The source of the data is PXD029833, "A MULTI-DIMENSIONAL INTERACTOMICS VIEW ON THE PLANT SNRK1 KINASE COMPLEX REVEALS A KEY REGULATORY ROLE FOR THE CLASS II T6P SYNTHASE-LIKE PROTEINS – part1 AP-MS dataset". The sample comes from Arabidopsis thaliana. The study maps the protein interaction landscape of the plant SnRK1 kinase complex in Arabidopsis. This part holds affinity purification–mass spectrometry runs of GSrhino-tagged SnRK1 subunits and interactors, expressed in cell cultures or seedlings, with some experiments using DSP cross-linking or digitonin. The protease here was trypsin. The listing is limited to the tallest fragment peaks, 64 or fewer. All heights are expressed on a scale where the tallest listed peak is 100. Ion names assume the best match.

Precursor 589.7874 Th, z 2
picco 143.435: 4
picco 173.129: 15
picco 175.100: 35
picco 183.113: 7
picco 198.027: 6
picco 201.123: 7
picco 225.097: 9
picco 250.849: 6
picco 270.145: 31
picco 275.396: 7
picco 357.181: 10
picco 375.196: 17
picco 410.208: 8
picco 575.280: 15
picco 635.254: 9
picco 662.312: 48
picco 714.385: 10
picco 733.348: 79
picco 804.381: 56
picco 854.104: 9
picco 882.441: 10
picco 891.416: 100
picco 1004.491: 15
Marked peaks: 375.196 = y3 | 575.280 = y5 | 662.312 = y6 | 733.348 = y7 | 891.416 = y9 | 1004.491 = y10 | 804.381 = b9 | 270.145 = b3-18 | 357.181 = b4-18 | 173.129 = int. SL-28 | 183.113 = int. SL-18 | 201.123 = int. SL
Candidate sequences:
1. SSLSAASAEAER 99%
Mods: none
Error: +2.3 ppm
Intensity explained: 78%
Bonds covered: 6 of 11
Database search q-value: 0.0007
Neutral mass: 1177.560 Da
Stretches of unproven order: S4-A5, A8-E9, A10-R12